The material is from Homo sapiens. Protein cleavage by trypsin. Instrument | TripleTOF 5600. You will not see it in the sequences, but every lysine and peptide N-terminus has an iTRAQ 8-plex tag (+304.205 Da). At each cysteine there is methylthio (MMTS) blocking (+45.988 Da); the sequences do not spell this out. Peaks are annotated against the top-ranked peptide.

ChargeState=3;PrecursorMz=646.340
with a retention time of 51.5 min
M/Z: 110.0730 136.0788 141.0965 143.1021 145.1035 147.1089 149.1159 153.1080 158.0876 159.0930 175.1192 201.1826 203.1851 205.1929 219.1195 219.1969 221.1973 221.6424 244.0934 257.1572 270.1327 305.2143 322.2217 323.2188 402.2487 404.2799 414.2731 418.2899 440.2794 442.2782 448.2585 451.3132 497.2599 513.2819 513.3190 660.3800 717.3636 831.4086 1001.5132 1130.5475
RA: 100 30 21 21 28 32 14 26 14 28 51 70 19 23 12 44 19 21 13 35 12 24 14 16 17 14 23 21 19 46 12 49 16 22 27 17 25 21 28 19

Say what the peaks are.
175.1192 y1 +R, 402.2487 y3 +NI, 717.3636 y5 +WE, 831.4086 y6 +N, 1001.5132 y8 +GL, 1130.5475 y9 +E, 442.2782 b1 +H, 221.6424 b1++, 257.1572 b2++ +A, 660.3800 b3 +F, 497.2599 b6++ +FEG, 513.2819 y4-H2O, 414.2731 a1, 244.0934 internal EN, 110.0730 Imm-H, 159.0930 Imm-W, 305.2143 intact tag

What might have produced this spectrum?
1. HAFFEGLNWENIR	99%

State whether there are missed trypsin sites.
Missed sites: 0.

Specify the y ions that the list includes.
y1, y3, y5, y6, y8 and y9.

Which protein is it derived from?
Serine/threonine-protein kinase MRCK beta (CDC42BPB, Q9Y5S2), residues 339 to 351.